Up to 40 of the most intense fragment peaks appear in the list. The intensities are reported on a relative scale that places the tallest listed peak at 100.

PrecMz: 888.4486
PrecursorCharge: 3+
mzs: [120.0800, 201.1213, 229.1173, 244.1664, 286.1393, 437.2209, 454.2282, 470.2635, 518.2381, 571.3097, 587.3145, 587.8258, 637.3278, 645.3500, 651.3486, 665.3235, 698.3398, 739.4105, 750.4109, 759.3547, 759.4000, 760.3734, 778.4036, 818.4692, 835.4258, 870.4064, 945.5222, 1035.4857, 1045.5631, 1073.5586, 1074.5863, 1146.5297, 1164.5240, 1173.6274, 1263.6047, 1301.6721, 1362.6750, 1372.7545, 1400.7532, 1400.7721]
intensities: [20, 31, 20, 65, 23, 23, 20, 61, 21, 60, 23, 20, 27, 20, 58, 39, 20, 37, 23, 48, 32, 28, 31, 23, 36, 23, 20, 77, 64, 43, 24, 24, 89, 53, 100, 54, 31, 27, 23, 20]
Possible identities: {"DLGELHIGPLQQVVEFEGMTPEPK": 0.99}
Modifications: none
Elemental formula: C119H187N29O38S
Calculated mass: 2662.3313 Da
Explained intensity: 75%
Stretches of unproven order: D1-L2, E4-H6, P9-L10, F16-M19, P21-E22, P23-K24
Explained peaks:
| m/z | ion |
|---|---|
| 120.0800 | imm(F) |
| 201.1213 | a2 |
| 229.1173 | b2 |
| 244.1664 | y2 |
| 286.1393 | b3 |
| 470.2635 | y4 |
| 518.2381 | y9 2+ |
| 571.3097 | y5 |
| 587.3145 | b11 2+ |
| 637.3278 | a6 |
| 651.3486 | b12 2+ |
| 665.3235 | b6 |
| 750.4109 | b14 2+ |
| 778.4036 | b7 |
| 835.4258 | b8 |
| 870.4064 | y8-H2O |
| 1035.4857 | y9 |
| 1045.5631 | b10 |
| 1146.5297 | y10-H2O |
| 1164.5240 | y10 |
| 1173.6274 | b11 |
| 1263.6047 | y11 |
| 1301.6721 | b12 |
| 1362.6750 | y12 |
| 1372.7545 | a13 |
| 1400.7532 | b13 |

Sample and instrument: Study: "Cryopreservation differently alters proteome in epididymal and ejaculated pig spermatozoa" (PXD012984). Derived from Sus scrofa domesticus. Experimental condition: material: spermatozoa. Digestion protease: trypsin. Instrument for these spectra: TripleTOF 5600.